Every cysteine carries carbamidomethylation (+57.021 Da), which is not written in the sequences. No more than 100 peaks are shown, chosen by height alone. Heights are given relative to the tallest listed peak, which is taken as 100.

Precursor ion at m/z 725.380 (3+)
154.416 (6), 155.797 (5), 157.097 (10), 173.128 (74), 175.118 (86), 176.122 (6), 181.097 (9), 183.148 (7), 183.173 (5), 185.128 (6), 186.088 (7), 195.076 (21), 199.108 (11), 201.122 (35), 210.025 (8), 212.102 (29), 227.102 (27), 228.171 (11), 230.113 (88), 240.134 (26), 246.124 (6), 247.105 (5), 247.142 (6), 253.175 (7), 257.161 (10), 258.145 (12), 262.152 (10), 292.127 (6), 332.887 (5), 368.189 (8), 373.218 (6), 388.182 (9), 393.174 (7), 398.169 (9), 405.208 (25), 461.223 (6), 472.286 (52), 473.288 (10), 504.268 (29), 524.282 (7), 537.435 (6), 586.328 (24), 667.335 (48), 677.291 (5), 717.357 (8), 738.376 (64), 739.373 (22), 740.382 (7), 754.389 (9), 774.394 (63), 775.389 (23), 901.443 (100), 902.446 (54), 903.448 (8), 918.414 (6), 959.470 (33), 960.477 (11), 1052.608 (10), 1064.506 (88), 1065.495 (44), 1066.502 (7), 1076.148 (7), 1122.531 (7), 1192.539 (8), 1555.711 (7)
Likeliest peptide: SIVKLPTSPEYGQGMNPISR
Probability: 90%
Calculated mass: 2173.1201 Da; Backbone bonds with an ion: 8 of 19; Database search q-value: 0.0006; Neutral mass: 2173.118 Da; Stretches of unproven order: S1-I2, V3-E10, G12-Q13, G14-M15, P17-I18
Peak identities:
  175.118 y1
  173.128 a2
  774.394 y7
  472.286 y4
  201.122 b2
  959.470 y9
  586.328 y5
  960.477 y9 13C
  262.152 y2
  473.288 y4 13C
  1122.531 y10
  176.122 y1 13C

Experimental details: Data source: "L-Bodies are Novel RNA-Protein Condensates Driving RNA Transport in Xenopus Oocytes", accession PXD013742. The sample originates from Xenopus laevis. Recorded for this sample: material: oocyte lysate, cross-linked, size-exclusion void-volume fractions; time: stage II oocyte. The sample was digested using trypsin. The data come from Q Exactive.